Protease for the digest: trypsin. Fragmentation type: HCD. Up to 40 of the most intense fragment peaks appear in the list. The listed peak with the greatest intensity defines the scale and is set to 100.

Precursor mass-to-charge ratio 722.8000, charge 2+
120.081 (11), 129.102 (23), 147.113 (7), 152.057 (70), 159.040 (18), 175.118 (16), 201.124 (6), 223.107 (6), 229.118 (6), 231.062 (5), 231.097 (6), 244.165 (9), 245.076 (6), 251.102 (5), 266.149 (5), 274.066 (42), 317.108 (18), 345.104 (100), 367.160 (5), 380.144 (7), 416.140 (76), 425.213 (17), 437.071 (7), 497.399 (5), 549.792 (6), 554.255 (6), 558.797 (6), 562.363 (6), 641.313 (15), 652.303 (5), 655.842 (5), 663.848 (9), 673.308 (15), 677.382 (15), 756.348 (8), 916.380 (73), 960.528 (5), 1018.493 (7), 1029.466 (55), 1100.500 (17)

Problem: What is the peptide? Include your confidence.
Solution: [+43.0058]-DDAAIC[+57.0215]TTEYSR
Probability correct: 0.99

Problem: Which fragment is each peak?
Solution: 345.104 b3, 416.140 b4, 916.380 y7, 1029.466 y8, 274.066 b2, 317.108 a3, 159.040 b1, 425.213 y3, 1100.500 y9, 175.118 y1, 756.348 y6, 380.144 EYS internal, 231.097 TE internal, 223.107 YS-CO internal, 554.255 y4, 251.102 YS internal